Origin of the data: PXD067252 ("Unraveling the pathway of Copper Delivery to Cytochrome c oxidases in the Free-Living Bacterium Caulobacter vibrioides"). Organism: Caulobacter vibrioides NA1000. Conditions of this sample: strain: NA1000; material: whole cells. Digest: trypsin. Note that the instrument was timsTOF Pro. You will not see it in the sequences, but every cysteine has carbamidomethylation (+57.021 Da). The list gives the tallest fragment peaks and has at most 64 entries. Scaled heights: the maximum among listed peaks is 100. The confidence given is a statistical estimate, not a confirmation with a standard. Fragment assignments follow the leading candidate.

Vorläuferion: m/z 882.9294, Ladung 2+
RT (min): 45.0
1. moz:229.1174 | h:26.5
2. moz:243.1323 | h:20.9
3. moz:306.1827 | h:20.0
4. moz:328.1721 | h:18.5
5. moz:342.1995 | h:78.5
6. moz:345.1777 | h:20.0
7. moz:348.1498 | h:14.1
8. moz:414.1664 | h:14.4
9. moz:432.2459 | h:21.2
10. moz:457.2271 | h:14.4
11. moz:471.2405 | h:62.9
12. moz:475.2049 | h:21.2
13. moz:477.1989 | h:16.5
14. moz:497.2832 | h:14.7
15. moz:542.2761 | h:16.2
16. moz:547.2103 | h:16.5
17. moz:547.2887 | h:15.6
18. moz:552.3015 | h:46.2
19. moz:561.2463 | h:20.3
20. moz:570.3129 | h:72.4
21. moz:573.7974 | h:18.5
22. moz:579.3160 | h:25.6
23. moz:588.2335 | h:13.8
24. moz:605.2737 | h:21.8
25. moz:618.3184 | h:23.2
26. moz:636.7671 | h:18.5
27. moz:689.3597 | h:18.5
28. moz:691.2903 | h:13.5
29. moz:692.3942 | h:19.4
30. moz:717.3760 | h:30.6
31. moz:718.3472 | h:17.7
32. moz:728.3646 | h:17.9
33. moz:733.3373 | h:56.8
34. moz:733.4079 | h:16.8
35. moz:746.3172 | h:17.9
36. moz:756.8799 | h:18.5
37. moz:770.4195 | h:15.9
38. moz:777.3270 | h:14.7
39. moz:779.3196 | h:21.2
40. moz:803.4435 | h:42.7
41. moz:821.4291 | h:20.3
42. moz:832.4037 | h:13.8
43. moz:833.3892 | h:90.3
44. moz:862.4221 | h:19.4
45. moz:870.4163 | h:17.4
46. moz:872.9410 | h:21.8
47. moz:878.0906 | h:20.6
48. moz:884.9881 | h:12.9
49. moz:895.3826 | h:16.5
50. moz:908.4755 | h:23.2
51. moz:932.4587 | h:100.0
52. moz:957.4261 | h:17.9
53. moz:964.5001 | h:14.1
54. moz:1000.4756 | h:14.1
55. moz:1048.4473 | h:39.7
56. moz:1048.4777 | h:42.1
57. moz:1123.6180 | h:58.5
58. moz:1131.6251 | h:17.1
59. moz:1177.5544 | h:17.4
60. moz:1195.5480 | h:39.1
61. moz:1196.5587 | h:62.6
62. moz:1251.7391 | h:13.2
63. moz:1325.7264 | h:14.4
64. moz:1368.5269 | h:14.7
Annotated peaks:
229.1174	b2
342.1995	b3
432.2459	y4
471.2405	b4
552.3015	b5-H2O
570.3129	b5
618.3184	y6
717.3760	b6
733.3373	y7
832.4037	b7
1048.4777	y10
1177.5544	y11-H2O
1195.5480	y11
Best hit: DLIEVFDVTDADDAVK (99%)
Precursor mass error: -1.3 ppm; Bond coverage: 9 of 15; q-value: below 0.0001; Protein: Enoyl-CoA hydratase (CCNA_00996, A0A0H3C8D1); Location: 38-53; Measured neutral mass: 1763.844 Da